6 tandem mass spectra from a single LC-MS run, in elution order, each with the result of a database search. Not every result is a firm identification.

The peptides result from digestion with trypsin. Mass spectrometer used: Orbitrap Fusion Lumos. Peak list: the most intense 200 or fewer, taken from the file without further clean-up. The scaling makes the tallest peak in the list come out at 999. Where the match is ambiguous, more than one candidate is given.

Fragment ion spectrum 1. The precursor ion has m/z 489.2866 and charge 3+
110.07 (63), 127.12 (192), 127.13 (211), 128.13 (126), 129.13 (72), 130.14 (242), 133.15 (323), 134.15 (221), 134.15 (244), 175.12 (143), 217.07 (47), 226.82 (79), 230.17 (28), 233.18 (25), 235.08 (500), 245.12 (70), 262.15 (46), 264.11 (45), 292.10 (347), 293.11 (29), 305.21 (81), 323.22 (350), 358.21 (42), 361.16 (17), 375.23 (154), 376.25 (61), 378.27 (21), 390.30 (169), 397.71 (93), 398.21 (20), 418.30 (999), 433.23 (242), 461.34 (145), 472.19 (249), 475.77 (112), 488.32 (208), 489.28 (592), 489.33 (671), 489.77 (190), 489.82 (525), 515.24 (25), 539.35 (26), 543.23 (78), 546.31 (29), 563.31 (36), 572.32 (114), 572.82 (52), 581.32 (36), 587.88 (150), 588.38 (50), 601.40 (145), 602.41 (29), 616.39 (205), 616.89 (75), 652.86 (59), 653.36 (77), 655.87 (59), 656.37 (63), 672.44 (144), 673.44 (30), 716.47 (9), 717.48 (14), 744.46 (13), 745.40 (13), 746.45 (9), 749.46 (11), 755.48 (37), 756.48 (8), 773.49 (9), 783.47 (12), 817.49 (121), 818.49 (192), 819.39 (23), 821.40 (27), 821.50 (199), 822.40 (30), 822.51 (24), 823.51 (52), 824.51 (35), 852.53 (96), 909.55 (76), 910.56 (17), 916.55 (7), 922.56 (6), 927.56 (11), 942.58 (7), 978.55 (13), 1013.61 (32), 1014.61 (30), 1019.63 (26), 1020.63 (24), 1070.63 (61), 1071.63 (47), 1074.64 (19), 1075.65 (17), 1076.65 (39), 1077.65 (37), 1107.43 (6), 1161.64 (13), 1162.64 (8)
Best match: [+304.2071]-HN[-17.0265]GPTALILSR
Chance of being right: 75%
Neutral mass: 1464.838 Da
Assigned peaks: 110.07 (imm. H), 127.12 (reporter), 127.13 (reporter), 128.13 (reporter), 129.13 (reporter), 130.14 (reporter), 133.15 (reporter), 134.15 (reporter), 134.15 (reporter), 175.12 (y1), 245.12 (y2-NH3), 262.15 (y2), 305.21 (intact tag), 358.21 (y3-NH3), 375.23 (y3), 397.71 (b5^2), 398.21 (b5^2+i), 433.23 (b6^2), 546.31 (b8^2), 601.40 (y5), 602.41 (y5+i), 672.44 (y6), 673.44 (y6+i), 755.48 (y7-H2O), 756.48 (y7-H2O+i), 773.49 (y7), 852.53 (y8-H2O), 909.55 (y9-H2O), 910.56 (y9-H2O+i), 927.56 (y9)

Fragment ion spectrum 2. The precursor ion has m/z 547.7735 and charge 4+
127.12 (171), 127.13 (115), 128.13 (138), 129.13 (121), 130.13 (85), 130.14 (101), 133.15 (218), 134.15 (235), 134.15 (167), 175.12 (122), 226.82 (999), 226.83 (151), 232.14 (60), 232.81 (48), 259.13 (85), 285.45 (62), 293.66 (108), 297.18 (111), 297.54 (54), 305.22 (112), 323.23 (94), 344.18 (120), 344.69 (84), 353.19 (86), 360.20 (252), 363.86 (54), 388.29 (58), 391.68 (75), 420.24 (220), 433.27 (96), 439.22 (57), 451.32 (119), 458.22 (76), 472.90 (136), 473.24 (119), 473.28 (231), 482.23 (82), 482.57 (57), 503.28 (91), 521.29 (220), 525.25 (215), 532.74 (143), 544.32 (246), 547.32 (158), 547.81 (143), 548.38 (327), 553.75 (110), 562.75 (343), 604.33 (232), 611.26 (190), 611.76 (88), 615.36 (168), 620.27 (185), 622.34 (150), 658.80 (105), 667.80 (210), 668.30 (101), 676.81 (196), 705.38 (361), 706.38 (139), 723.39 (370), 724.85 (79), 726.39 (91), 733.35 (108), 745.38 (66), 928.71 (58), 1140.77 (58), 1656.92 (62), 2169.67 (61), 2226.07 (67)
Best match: [+304.2071]-DTTTIIDGVGEEAAIQGR with a calcium ion in place of two protons (+37.947 Da); the site is not settled
Chance of being right: 90%
Neutral mass: 2187.065 Da
Assigned peaks: 127.12 (reporter), 127.13 (reporter), 128.13 (reporter), 129.13 (reporter), 130.13 (reporter), 130.14 (reporter), 133.15 (reporter), 134.15 (reporter), 134.15 (reporter), 175.12 (y1), 232.14 (y2), 305.22 (intact tag), 360.20 (y3), 391.68 (y7^2), 420.24 (b1), 473.28 (y4), 503.28 (b2-H2O), 521.29 (b2), 544.32 (y5), 553.75 (y11-H2O^2), 562.75 (y11^2), 604.33 (b3-H2O), 611.26 (y12-H2O^2), 611.76 (y12-NH3^2), 615.36 (y6), 620.27 (y12^2), 622.34 (b3), 667.80 (y13-H2O^2), 668.30 (y13-H2O^2+i), 676.81 (y13^2), 705.38 (b4-H2O), 706.38 (b4-H2O+i), 723.39 (b4), 733.35 (y14^2)

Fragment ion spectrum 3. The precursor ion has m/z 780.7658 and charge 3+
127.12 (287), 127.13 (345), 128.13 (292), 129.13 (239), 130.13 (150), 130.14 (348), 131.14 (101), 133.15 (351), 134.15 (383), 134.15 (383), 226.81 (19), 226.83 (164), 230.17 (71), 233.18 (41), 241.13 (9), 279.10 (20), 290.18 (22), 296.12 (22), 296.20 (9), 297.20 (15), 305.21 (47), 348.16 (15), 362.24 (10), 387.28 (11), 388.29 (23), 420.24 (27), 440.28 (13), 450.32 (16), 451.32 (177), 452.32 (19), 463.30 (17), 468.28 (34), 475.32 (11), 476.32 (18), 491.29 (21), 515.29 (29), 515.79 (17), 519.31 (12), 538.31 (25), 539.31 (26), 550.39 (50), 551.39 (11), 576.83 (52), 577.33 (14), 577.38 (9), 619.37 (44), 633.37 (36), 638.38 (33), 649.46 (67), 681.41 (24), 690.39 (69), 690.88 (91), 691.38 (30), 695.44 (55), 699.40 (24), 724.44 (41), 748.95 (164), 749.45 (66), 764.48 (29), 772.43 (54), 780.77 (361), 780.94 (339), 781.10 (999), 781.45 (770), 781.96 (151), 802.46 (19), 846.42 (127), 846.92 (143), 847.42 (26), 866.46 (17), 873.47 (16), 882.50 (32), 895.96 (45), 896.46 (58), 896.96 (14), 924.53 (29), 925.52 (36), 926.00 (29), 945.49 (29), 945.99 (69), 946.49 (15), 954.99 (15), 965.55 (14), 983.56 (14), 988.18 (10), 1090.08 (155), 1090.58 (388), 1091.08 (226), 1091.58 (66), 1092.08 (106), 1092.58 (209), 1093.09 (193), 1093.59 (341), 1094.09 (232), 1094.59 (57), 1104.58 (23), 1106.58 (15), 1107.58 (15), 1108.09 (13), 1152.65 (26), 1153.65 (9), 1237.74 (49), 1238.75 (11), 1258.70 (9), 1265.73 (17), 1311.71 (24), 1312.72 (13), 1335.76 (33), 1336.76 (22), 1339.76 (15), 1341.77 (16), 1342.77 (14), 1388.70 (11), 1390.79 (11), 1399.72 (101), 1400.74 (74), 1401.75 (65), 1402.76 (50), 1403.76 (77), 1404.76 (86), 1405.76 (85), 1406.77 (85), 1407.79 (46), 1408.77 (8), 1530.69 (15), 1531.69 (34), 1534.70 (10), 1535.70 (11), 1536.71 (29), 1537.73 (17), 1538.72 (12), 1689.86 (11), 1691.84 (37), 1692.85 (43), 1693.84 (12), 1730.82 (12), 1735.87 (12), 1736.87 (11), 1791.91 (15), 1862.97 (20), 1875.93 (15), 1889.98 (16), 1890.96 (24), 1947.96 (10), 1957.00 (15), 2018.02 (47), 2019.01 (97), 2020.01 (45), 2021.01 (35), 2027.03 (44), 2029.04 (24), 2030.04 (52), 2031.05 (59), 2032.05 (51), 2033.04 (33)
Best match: [+304.2071]-WE[-18.0106]GITRPYSAEDVVK[+304.2071]
Chance of being right: 80%
Neutral mass: 2339.276 Da
Assigned peaks: 127.12 (reporter), 127.13 (reporter), 128.13 (reporter), 129.13 (reporter), 130.13 (reporter), 130.14 (reporter), 131.14 (reporter), 133.15 (reporter), 134.15 (reporter), 134.15 (reporter), 305.21 (intact tag), 451.32 (y1), 452.32 (y1+i), 463.30 (a1), 491.29 (b1), 515.29 (b6^2), 515.79 (b6^2+i), 550.39 (y2), 551.39 (y2+i), 649.46 (y3), 764.48 (y4), 772.43 (b4), 780.77 (p^3), 846.42 (b12^2), 846.92 (b12^2+i), 847.42 (b12^2+2i), 873.47 (b5), 895.96 (b13^2), 896.46 (b13^2+i), 896.96 (b13^2+2i), 945.49 (b14^2), 1311.71 (y9), 1312.72 (y9+i), 1691.84 (b12), 1692.85 (b12+i), 1693.84 (b12+2i), 1889.98 (b14)

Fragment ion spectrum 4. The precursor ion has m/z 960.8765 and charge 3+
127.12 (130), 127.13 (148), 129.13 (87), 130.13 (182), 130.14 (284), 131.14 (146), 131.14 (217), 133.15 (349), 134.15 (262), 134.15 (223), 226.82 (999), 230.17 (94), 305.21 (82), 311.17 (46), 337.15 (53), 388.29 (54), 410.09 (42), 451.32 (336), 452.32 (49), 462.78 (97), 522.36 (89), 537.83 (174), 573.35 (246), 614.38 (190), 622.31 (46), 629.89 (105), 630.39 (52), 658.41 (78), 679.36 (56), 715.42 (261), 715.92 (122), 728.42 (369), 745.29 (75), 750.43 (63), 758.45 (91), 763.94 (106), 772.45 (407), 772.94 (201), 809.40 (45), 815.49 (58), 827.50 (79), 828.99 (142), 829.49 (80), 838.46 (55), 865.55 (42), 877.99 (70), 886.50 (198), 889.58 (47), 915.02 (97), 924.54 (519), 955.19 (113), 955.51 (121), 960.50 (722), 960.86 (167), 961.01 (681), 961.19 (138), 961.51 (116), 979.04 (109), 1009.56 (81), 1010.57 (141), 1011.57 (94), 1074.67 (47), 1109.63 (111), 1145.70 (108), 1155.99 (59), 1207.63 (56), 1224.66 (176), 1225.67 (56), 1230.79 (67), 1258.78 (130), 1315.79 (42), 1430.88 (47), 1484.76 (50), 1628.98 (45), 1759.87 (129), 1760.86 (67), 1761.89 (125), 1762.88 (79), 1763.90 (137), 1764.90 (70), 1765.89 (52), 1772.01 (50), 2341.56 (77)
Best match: [+304.2071]-RLTTIANALGNNIN[+0.9840]GQPVNYK[+304.2071]
Chance of being right: 99%
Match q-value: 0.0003
Neutral mass: 2879.608 Da
Assigned peaks: 127.12 (reporter), 127.13 (reporter), 129.13 (reporter), 130.13 (reporter), 130.14 (reporter), 131.14 (reporter), 131.14 (reporter), 133.15 (reporter), 134.15 (reporter), 134.15 (reporter), 305.21 (intact tag), 311.17 (int PVN), 451.32 (y1), 452.32 (y1+i), 462.78 (y5^2), 537.83 (b7^2), 573.35 (b8^2), 614.38 (y2), 629.89 (b9^2), 630.39 (b9^2+i), 658.41 (b10^2), 715.42 (b11^2), 715.92 (b11^2+i), 728.42 (y3), 763.94 (b12-NH3^2), 772.45 (b12^2), 772.94 (b12^2+i), 827.50 (y4), 828.99 (b13^2), 829.49 (b13^2+i), 877.99 (b14-NH3^2), 886.50 (b14^2), 889.58 (b5), 915.02 (b15^2), 924.54 (y5), 955.19 (p-NH3^3), 979.04 (b16^2), 1074.67 (b7), 1109.63 (y7), 1145.70 (b8), 1207.63 (y8-NH3), 1224.66 (y8), 1225.67 (y8+i), 1230.79 (a9), 1258.78 (b9), 1315.79 (b10), 1772.01 (b14)

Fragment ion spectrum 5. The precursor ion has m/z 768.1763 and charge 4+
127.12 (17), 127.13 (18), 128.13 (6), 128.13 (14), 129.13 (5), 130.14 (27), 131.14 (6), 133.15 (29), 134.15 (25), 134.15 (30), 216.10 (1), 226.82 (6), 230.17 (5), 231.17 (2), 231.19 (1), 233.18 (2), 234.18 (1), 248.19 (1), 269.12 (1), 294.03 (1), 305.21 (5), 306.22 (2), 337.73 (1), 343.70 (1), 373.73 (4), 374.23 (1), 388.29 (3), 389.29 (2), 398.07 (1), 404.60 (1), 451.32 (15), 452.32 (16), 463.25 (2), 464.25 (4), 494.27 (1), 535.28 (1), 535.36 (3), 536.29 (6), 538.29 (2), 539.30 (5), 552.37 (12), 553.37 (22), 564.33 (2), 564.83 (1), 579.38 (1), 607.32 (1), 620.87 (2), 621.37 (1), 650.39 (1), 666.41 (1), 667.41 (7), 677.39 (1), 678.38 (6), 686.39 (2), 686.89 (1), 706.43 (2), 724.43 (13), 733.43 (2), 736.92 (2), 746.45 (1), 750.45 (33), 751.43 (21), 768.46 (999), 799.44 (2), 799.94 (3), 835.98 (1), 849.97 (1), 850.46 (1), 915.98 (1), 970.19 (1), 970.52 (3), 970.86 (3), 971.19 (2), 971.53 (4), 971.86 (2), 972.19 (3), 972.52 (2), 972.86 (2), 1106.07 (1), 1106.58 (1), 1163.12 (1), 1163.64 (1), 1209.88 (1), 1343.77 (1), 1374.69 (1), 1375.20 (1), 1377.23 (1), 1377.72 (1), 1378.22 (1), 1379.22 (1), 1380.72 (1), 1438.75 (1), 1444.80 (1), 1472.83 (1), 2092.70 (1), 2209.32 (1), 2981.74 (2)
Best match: [+304.2071]-RLGDLPGNLMTPTILADSAVEGAK[+304.2071] plus a sodium ion in place of a proton (+21.982 Da), site not determined
Chance of being right: 40%
Neutral mass: 3068.676 Da
Assigned peaks: 127.12 (reporter), 127.13 (reporter), 128.13 (reporter), 128.13 (reporter), 129.13 (reporter), 130.14 (reporter), 131.14 (reporter), 133.15 (reporter), 134.15 (reporter), 134.15 (reporter), 305.21 (intact tag), 306.22 (intact tag+i), 373.73 (b4^2), 374.23 (b4^2+i), 451.32 (y1), 494.27 (y7^2), 564.33 (b8^2), 564.83 (b8^2+i), 579.38 (y3), 620.87 (b9^2), 621.37 (b9^2+i), 677.39 (b10-H2O^2), 686.39 (b10^2), 686.89 (b10^2+i), 736.92 (b11^2), 746.45 (b4), 799.44 (y13^2), 799.94 (y13^2+i), 835.98 (b13^2), 849.97 (y14^2), 970.52 (y7-NH3), 971.53 (y7-NH3+i), 972.52 (y7-NH3+2i), 1106.07 (y19^2), 1472.83 (b11)

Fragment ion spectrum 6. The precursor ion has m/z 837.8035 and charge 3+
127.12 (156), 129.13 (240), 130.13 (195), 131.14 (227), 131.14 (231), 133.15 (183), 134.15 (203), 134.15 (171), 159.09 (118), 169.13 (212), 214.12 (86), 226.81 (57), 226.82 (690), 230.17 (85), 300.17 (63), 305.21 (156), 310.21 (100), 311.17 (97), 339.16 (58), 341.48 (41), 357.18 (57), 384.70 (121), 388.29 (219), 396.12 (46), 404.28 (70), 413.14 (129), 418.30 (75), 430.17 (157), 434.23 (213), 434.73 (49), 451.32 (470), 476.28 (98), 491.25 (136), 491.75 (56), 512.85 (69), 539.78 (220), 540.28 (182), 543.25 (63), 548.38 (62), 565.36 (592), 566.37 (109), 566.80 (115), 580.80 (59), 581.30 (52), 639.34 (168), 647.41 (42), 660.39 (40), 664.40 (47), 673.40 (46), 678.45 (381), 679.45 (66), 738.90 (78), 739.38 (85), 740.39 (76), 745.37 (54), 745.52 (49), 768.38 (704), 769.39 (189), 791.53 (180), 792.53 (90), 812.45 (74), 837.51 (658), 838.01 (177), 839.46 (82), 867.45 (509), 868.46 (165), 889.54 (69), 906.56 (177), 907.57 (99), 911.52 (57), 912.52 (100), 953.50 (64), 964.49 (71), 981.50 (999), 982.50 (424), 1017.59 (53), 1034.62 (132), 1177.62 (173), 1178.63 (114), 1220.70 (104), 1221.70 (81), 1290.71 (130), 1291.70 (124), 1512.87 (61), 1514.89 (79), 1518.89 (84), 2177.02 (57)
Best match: [+304.2071]-GNYEVNPVLWQDLLNK[+304.2071] isolated at M+1
Chance of being right: 99%
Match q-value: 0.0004
Neutral mass: 2510.389 Da (M+1 peak)
Assigned peaks: 127.12 (reporter), 129.13 (reporter), 130.13 (reporter), 131.14 (reporter), 131.14 (reporter), 133.15 (reporter), 134.15 (reporter), 134.15 (reporter), 159.09 (imm. W), 214.12 (int VN), 300.17 (int LW), 305.21 (intact tag), 310.21 (int PVL), 311.17 (int VNP), 357.18 (int QDL), 430.17 (int WQD), 451.32 (y1), 476.28 (b2), 543.25 (int LWQD), 565.36 (y2), 566.37 (y2+i), 639.34 (b3), 678.45 (y3), 679.45 (y3+i), 740.39 (a4), 768.38 (b4), 769.39 (b4+i), 791.53 (y4), 792.53 (y4+i), 839.46 (a5), 867.45 (b5), 868.46 (b5+i), 906.56 (y5), 953.50 (a6), 981.50 (b6), 982.50 (b6+i), 1017.59 (y6-NH3), 1034.62 (y6), 1177.62 (b8), 1178.63 (b8+i), 1220.70 (y7), 1221.70 (y7+i), 1290.71 (b9), 1291.70 (b9+i), 1512.87 (y10-NH3)